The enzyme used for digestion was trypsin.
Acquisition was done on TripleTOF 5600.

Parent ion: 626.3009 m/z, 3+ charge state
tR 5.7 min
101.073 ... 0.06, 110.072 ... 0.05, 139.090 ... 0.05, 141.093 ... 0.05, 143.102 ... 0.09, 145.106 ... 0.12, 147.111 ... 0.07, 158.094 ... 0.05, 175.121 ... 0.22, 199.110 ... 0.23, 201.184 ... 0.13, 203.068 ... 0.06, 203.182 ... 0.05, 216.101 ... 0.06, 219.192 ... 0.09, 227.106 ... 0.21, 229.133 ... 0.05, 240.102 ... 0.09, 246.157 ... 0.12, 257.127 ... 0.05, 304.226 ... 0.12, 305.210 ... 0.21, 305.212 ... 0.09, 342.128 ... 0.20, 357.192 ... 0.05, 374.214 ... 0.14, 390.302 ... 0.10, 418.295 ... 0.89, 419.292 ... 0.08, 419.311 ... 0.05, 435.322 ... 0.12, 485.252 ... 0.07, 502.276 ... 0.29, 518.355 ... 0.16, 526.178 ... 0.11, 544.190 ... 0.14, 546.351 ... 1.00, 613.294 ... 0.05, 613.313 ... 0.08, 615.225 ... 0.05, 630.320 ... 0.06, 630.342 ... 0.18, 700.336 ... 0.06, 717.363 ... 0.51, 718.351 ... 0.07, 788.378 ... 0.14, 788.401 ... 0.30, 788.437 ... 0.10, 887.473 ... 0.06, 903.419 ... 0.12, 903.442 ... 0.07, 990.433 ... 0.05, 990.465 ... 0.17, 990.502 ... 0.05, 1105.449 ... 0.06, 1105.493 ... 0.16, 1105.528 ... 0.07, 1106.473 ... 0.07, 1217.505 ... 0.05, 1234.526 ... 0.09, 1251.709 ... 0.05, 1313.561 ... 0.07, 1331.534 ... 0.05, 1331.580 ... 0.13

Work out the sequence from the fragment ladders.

Given a precursor m/z of 626.3009 and a charge of 3+, the neutral mass equals 1875.881 Da.

y-ion ladder, read starting at the C-terminus, from H2O plus a proton (19.018):
y1 175.121: +156.103 = R
y2 246.157: +71.036 = A
y3 374.214: +128.057 = Q
y4 502.276: +128.062 = Q
y5 630.342: +128.066 = Q
y6 717.363: +87.021 = S
y7 788.401: +71.038 = A
y8 903.419: +115.018 = D
y9 990.465: +87.046 = S
y10 1105.493: +115.028 = D
y11 1234.526: +129.033 = E
y12 1331.580: +97.054 = P
Subtract the last y ion from the whole peptide (MH+): 545.31 = a gap, not read here

b ladder, starting at 1.007 for a proton, read from the N-terminus:
b1 418.295: +417.288 = L/I with the terminal +304.21
b2 546.351: +128.056 = Q
b(n) 887.473: +341.122 = a gap, not read here

The matched peptide reads (itraq8)-LQPEDSDASQQQAR and has a calculated mass of 1875.923 Da. These steps cannot tell L from I.

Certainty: 0.99
Assigned peaks:
158.094: y1-NH3
175.121: y1
203.068: DS internal
229.133: y2-NH3
246.157: y2
305.212: tag ion
342.128: PED internal
357.192: y3-NH3
374.214: y3
390.302: a1
418.295: b1
485.252: y4-NH3
502.276: y4
518.355: a2
544.190: PEDSD internal
546.351: b2
613.313: y5-NH3
615.225: PEDSDA internal
630.342: y5
700.336: y6-NH3
717.363: y6
788.401: y7
887.473: b5
903.419: y8
990.465: y9
1105.493: y10
1217.505: y11-NH3
1234.526: y11
1313.561: y12-H2O
1331.580: y12